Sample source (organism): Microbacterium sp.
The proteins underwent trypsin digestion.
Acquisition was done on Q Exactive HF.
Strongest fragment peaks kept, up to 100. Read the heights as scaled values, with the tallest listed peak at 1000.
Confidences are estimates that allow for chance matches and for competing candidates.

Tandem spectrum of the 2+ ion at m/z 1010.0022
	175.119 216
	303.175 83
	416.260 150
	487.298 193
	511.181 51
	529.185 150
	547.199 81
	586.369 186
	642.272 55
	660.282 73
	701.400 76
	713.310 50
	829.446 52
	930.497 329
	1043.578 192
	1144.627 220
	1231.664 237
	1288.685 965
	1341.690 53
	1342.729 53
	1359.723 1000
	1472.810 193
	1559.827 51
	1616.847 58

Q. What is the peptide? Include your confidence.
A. ADDTGSIAGSTLTQDVALQR
Confidence: very high, 99%

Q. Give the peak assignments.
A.
175.119 → y1
303.175 → y2
416.260 → y3
487.298 → y4
586.369 → y5
701.400 → y6
829.446 → y7
930.497 → y8
1043.578 → y9
1144.627 → y10
1231.664 → y11
1288.685 → y12
1359.723 → y13
1472.810 → y14
1559.827 → y15
1616.847 → y16
547.199 → b6
660.282 → b7
1341.690 → y13-H2O
529.185 → b6-H2O
642.272 → b7-H2O
713.310 → b8-H2O

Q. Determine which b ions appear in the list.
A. b6 and b7.

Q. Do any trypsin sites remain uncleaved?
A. It has none.

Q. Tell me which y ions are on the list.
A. y1, y2, y3, y4, y5, y6, y7, y8, y9, y10, y11, y12, y13, y14, y15 and y16.

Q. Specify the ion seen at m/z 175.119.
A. The ion at m/z 175.119 is y1, corresponding to the last residue (R), charge 1+.